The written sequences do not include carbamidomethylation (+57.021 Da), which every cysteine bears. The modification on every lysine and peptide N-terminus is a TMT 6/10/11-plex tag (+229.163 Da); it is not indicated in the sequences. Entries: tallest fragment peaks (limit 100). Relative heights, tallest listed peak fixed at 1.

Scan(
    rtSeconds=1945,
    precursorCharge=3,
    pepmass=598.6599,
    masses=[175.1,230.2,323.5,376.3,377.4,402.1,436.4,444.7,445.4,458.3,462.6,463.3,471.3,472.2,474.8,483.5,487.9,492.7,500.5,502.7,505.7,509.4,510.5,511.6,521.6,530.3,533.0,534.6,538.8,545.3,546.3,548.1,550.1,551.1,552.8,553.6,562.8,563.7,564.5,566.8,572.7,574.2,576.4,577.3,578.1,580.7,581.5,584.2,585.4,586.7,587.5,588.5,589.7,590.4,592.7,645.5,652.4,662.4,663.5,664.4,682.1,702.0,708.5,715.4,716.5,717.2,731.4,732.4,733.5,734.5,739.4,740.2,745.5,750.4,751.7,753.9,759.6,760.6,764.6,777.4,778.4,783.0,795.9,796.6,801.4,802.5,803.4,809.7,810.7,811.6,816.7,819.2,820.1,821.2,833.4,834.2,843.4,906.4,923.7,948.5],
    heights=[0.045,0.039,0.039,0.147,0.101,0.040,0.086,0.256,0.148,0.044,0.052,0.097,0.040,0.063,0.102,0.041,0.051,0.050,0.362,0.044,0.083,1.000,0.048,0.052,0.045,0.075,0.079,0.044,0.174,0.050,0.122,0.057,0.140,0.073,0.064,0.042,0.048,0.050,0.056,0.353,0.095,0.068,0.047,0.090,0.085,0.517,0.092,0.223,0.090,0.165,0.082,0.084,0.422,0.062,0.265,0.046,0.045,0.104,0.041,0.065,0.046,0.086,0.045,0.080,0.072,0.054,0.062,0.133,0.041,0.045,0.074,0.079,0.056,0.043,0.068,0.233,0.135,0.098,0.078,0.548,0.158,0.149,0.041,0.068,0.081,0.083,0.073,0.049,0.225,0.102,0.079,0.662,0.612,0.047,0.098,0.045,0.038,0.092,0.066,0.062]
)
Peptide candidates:
1. TTTEDENEKLR [0.99]
PTMs: only the fixed ones
Calculated monoisotopic mass: 1792.9573 Da
Bonds covered: 7 of 10
Protein match: Microtubule cross-linking factor 3 (MTCL3, Q5TF21)
Stretches of unproven order: T2-E4, N7-E8
Peak identities: 509.4 y6++ | 777.4 b5 | 500.5 y6-H2O++ | 566.8 y7++ | 592.7 parent-H2O+++ | 444.7 y5++ or b6-H2O++ | 753.9 b9++ | 810.7 b10++ | 778.4 b5 13C | 732.4 y10++ | 662.4 b4 | 906.4 b6 | 801.4 b10-H2O++ | 645.5 y3 | 175.1 y1 | 663.5 b4 13C

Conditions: In terms of species, the sample is from Homo sapiens. Sample conditions: strain: SH-SY5Y; material: cell lysate; extract: streptavidin enrichment of probe-labelled proteins. The digestion used trypsin. The fragmentation method was CID, and the measurements were made on Orbitrap Fusion Lumos. MS2 resolution: low (0.5 m/z tolerance).